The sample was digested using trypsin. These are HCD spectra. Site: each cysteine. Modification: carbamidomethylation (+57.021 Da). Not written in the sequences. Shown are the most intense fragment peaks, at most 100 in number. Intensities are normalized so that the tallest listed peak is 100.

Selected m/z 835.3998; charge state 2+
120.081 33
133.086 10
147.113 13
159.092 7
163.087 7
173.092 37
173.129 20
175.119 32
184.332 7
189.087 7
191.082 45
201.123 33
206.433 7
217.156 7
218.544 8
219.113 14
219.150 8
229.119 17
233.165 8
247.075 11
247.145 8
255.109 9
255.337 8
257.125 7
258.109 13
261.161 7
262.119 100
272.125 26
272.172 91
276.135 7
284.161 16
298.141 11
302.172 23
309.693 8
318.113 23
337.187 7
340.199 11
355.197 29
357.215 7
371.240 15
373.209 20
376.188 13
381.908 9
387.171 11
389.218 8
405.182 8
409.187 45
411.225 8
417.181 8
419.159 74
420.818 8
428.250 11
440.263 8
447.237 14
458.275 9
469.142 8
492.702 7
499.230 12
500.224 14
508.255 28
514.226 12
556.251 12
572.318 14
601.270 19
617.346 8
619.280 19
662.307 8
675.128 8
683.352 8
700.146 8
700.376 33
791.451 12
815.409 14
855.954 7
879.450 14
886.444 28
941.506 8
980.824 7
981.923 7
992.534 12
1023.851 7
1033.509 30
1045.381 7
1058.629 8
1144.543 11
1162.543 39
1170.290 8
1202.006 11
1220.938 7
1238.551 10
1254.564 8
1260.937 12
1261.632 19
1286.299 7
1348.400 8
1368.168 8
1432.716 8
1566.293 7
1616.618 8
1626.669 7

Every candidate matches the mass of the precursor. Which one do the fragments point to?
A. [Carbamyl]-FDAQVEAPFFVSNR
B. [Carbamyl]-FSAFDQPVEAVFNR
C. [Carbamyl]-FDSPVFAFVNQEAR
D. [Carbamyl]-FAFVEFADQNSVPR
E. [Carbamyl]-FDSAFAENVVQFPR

Candidate D: [Carbamyl]-FAFVEFADQNSVPR.

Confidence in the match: near certain
Marked peaks:
* 175.12 = y1
* 272.17 = y2
* 371.24 = y3
* 458.28 = y4
* 572.32 = y5
* 700.38 = y6
* 815.41 = y7
* 886.44 = y8
* 1033.51 = y9
* 1162.54 = y10
* 1261.63 = y11
* 191.08 = b1
* 262.12 = b2
* 409.19 = b3
* 508.26 = b4
* 440.26 = y4-H2O
* 683.35 = y6-NH3
* 1144.54 = y10-H2O
* 619.28 = b5-H2O
* 163.09 = a1
* 284.16 = int(SVP)
* 376.19 = int(FVE)
* 120.08 = immonium F